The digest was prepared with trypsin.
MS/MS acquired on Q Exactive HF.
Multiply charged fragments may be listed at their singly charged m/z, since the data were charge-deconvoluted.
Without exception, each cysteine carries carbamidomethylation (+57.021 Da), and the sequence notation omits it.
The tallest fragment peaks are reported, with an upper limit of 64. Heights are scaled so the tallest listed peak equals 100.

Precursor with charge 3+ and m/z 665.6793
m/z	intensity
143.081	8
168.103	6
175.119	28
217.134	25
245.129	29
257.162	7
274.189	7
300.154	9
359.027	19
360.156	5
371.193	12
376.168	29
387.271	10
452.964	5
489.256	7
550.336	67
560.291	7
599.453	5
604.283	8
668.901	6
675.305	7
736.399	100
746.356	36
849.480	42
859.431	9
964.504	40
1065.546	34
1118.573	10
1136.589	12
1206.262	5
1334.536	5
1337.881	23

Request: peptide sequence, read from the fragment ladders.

The precursor sits at m/z 665.6793 with charge 3+, so the neutral mass is 1994.016 Da.

The y ladder begins at 19.018 (water plus a proton) and is read from the C-terminus:
y1 175.119: +156.101 = R
y2 274.189: +99.070 = V
y3 387.271: +113.082 = L/I
y4 550.336: +163.065 = Y
y? 736.399: +186.063 = possibly W, or A + D, or E + G (order not shown)
y? 849.480: +113.081 = L/I
y? 964.504: +115.024 = D
y? 1065.546: +101.042 = T
y? 1136.589: +71.043 = A
Subtract the last y ion from the whole peptide (MH+): 858.43 = an unassigned stretch

b ions read from the N-terminal end; the starting point is a proton (1.007):
b2 143.081: +142.074 = tentatively A + A
b4 371.193: +228.112 = possibly D + L/I, or E + V, or M + P (order not shown)
b? 746.356: +375.163 = an unassigned stretch
b? 859.431: +113.075 = L/I

What the steps support is <142.074><228.112><375.163>LATDL<186.063>YLVR; they leave the rest open. Mass does not tell L from I, so L stands for either.

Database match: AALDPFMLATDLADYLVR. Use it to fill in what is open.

The gap of 142.074 is AA, calculated 142.074.
The gap of 228.112 is LD, calculated 228.111.
The gap of 375.163 is PFM, calculated 375.162.
The gap of 186.063 is AD, calculated 186.064.
Total: 1994.018 Da calculated, 1994.016 Da from the precursor.

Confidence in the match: secure
Peak identities:
b2 143.081
y1 175.119
internal PF-CO 217.134
internal PF 245.129
y2-NH3 257.162
y2 274.189
internal ALD 300.154
internal DPF 360.156
b4 371.193
internal PFM 376.168
y3 387.271
internal PFML 489.256
y4 550.336
y10-NH3++ 560.291
y6 736.399
b7 746.356
y7 849.480
b8 859.431
y8 964.504
y9 1065.546
y10-H2O 1118.573
y10 1136.589